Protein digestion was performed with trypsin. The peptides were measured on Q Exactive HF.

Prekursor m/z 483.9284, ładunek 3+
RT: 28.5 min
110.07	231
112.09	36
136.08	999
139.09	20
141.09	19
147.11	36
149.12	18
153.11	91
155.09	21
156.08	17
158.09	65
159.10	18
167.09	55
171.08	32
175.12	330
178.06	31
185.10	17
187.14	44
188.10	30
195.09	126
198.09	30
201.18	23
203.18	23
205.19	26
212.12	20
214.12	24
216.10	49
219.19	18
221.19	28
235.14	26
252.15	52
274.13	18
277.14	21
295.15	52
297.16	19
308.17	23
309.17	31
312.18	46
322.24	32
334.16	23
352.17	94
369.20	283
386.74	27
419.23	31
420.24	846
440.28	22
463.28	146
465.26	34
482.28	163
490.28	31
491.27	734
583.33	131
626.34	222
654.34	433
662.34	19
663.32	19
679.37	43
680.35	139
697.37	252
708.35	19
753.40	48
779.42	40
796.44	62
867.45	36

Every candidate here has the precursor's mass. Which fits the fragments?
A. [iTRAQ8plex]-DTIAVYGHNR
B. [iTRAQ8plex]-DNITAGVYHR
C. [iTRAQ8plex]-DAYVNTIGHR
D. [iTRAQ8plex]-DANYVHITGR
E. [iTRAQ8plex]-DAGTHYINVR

It is C, [iTRAQ8plex]-DAYVNTIGHR.

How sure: secure
Peak annotations:
136.08 Imm-Y
420.24 b1
491.27 b2
654.34 b3
175.12 y1
369.20 y3
697.37 y6
110.07 Imm-H
626.34 a3
482.28 y4
463.28 a2
680.35 y6-NH3
583.33 y5
195.09 int(GH)
352.17 y3-NH3
158.09 y1-NH3
796.44 y7
167.09 int(GH-CO)
295.15 y2-NH3
216.10 int(NT)
753.40 b4
312.18 y2
679.37 y6-H2O
779.42 y7-NH3
867.45 b5
112.09 Imm-R-NH3
465.26 y4-NH3
198.09 int(NT-H2O)
188.10 int(NT-CO)
214.12 int(VN)
308.17 int(IGH)
185.10 y3 2+